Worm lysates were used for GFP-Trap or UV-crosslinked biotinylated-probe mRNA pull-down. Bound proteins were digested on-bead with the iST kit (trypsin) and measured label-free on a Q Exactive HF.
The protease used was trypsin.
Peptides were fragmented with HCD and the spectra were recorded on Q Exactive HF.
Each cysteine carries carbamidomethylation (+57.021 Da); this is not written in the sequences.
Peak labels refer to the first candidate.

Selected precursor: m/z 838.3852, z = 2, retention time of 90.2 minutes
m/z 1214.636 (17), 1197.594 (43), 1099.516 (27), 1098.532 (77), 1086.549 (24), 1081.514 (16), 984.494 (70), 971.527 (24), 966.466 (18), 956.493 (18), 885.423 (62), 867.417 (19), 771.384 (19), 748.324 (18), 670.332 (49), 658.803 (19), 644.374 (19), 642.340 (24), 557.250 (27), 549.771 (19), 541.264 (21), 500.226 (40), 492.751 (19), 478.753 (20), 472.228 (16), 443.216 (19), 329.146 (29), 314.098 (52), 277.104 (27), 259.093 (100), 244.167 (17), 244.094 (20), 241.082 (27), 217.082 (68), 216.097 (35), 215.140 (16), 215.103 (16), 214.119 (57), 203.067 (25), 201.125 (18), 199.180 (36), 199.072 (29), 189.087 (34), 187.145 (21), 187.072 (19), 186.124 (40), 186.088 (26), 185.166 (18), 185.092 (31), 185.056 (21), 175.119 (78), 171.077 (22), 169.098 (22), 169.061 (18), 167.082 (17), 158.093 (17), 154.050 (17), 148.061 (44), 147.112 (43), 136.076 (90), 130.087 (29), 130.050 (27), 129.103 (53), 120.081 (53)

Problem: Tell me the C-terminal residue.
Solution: Glutamate, i.e. E.

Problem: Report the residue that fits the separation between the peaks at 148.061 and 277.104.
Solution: A gap of 129.043 fits glutamate (E), residue mass 129.043.

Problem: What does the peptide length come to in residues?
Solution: Residues: 15.

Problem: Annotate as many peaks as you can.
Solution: 148.061 [y1 +E], 277.104 [y2 +E], 216.097 [b2 +TN], 500.226 [b4 +FH], 557.250 [b5 +G], 670.332 [b6 +L], 771.384 [b7 +T], 885.423 [b8 +N], 443.216 [b8^2], 984.494 [b9 +V], 492.751 [b9^2], 1098.532 [b10 +N], 549.771 [b10^2], 1197.594 [b11 +V], 130.050 [y1-H2O], 259.093 [y2-H2O], 199.072 [b2-NH3], 867.417 [b8-H2O], 966.466 [b9-H2O], 1081.514 [b10-NH3], 541.264 [b10-NH3^2], 472.228 [a4], 642.340 [a6], 956.493 [a9], 185.056 [int. DS-H2O], 186.124 [int. NV-CO], 187.145 [int. LT-CO], 189.087 [int. SE-CO], 203.067 [int. DS], 214.119 [int. NV], 215.103 [int. VD], 215.140 [int. LT], 217.082 [int. SE], 329.146 [int. NVD], 120.081 [immonium F]

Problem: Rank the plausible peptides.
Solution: TNFHGLTNVNVDSEE
Confidence: 99%

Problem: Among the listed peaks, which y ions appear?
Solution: y1 and y2.

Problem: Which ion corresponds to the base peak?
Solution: m/z 259.093: y2-H2O, the last 2 residues (EE), charge 1+ after loss of water.

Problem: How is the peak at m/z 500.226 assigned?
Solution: The peak at m/z 500.226 belongs to b4, i.e. the first 4 residues (TNFH), charge 1+.

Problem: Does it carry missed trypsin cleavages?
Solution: No site was missed.